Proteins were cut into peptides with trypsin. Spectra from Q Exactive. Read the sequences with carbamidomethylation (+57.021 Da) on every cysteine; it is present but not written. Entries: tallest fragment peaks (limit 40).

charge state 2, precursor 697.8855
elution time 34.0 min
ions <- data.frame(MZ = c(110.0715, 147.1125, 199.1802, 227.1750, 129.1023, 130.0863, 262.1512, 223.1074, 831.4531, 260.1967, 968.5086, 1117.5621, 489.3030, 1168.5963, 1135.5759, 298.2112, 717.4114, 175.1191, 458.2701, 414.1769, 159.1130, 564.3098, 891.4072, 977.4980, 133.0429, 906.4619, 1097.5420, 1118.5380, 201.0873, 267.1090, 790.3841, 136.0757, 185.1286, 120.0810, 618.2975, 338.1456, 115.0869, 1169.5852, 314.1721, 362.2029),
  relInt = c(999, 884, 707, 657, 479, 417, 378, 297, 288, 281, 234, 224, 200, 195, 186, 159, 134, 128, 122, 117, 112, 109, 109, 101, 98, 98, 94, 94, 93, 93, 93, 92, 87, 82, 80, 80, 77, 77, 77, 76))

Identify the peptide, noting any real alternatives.
LLAEHNLDASAIK
Est. probability: 0.99

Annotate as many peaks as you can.
147.1125 [y1]; 260.1967 [y2]; 489.3030 [y5]; 717.4114 [y7]; 831.4531 [y8]; 968.5086 [y9]; 1097.5420 [y10]; 1168.5963 [y11]; 227.1750 [b2]; 298.2112 [b3]; 564.3098 [b5]; 906.4619 [b8]; 977.4980 [b9]; 1135.5759 [b11]; 129.1023 [y1-H2O]; 130.0863 [y1-NH3]; 1117.5621 [b11-H2O]; 1118.5380 [b11-NH3]; 199.1802 [a2]; 185.1286 [internal LA]; 201.0873 [internal AE]; 267.1090 [internal EH]; 314.1721 [internal LAE]; 338.1456 [internal AEH]; 110.0715 [imm(H)]

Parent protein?
Dihydrolipoyllysine-residue succinyltransferase component of 2-oxoglutarate dehydrogenase complex (sucB, P0AFG7), residues 121 to 133.

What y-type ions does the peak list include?
y1, y2, y5, y7, y8, y9, y10 and y11.